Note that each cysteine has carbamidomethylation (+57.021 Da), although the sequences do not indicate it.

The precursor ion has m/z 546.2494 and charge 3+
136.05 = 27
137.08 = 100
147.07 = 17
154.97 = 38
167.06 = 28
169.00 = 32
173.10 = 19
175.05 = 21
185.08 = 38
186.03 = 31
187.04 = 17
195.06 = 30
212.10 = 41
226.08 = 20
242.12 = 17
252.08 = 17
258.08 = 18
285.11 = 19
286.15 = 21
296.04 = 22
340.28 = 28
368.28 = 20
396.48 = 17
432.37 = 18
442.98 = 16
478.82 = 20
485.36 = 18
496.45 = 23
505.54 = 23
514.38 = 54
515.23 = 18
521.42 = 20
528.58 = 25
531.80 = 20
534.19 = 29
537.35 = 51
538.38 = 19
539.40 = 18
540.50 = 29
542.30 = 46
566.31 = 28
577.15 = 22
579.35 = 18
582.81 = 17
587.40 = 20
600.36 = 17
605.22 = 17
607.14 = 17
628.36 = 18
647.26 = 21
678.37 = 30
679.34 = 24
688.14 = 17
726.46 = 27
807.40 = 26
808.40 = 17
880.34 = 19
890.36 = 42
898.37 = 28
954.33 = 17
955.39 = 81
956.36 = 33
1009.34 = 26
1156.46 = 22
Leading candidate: GQTGHFEGSGHGSWGK[+8.0142], probability 0.99
Modified residues: a heavy SILAC label on K16
Formula: C64[13C]6H97N21[15N]2O23
Bonds covered: 10 of 15
Organism: Homo sapiens
Observed mass: 1635.726 Da
Residues the ladder does not order: G1-Q2, T3-G4, G8-G10, S13-W14
Fragment assignments:
- 137.08: y1-H2O
- 542.30: y5
- 212.10: y2
- 154.97: y1
- 169.00: b2-NH3
- 195.06: y2-NH3
- 540.50: precursor-H2O+++
- 340.28: y6++
- 726.46: y14++
- 1009.34: y10
- 505.54: y10++
- 577.15: b12++
- 1156.46: y11
- 647.26: y12++
- 880.34: y9
- 485.36: y4
- 628.36: b6

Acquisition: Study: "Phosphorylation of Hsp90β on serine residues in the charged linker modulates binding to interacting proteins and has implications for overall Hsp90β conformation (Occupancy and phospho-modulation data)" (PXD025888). Source species: Homo sapiens. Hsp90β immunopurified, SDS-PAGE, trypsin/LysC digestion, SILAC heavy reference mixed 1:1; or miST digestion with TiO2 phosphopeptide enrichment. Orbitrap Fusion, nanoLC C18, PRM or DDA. The instrument in this experiment was Orbitrap Fusion. The fragment scans are low resolution (about ±0.5 m/z).